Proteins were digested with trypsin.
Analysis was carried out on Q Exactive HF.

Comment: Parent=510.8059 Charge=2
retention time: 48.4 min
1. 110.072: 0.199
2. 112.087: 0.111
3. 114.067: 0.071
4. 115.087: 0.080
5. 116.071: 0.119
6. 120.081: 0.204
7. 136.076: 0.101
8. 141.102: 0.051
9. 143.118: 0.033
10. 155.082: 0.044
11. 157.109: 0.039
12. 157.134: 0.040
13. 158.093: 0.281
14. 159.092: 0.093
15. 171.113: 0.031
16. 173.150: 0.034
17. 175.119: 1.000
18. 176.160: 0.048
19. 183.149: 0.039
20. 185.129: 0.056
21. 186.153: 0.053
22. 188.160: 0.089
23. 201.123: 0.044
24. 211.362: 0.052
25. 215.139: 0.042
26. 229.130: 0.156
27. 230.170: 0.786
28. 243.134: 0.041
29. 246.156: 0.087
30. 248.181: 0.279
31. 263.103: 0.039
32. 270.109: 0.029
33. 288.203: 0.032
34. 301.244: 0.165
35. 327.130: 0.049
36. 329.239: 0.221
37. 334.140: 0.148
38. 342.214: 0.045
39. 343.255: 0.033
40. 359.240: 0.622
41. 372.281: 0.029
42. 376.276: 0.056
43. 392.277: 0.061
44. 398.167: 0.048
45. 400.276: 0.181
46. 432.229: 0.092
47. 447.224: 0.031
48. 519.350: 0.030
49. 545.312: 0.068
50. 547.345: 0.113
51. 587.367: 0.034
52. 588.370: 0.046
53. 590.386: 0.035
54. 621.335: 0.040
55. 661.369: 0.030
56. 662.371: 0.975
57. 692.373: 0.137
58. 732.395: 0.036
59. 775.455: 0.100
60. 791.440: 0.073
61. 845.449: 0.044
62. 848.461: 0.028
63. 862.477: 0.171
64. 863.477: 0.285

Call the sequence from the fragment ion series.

Precursor: m/z 510.8059; charge: 2+; neutral mass: 1019.597 Da.

y series, reading in from the C-terminus, initial value water plus a proton (19.018):
y1 175.119: +156.101 = R
y2 246.156: +71.037 = A
y3 359.240: +113.084 = L/I
y5 621.335: +262.095 = a mass that would fit D + F, or M + M
y6 692.373: +71.038 = A
Final y -> MH+: 328.23 = V with the terminal +229.16

b series (read from the N-terminus; start 1.007, a proton):
b1 329.239: +328.232 = V with the terminal +229.16
b2 400.276: +71.037 = A
b3 547.345: +147.069 = F
b4 662.371: +115.026 = D
b5 775.455: +113.084 = L/I
Going from the last b ion to the whole peptide (MH+ minus water): 227.14 = a mass that would fit A + R, or L/I + N, or Q + V

Answer: the peptide is (+229.16)-VAFDIAR, with calculated mass 1019.597 Da. The steps do not tell L from I, so the letters chosen there are not shown by the ladders.

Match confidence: 99%
Fragment ions: Imm-R-NH3 at 112.087 | Imm-F at 120.081 | y1-H2O at 157.109 | internal-IA-CO at 157.134 | y1-NH3 at 158.093 | y1 at 175.119 | internal-IA at 185.129 | y2-NH3 at 229.130 | intact tag at 230.170 | y2 at 246.156 | internal-FD at 263.103 | a1 at 301.244 | b1 at 329.239 | internal-AFD at 334.140 | y3-NH3 at 342.214 | y3 at 359.240 | a2 at 372.281 | b2 at 400.276 | internal-AFDI at 447.224 | a3 at 519.350 | b3 at 547.345 | y5 at 621.335 | b4 at 662.371 | y6 at 692.373 | b5 at 775.455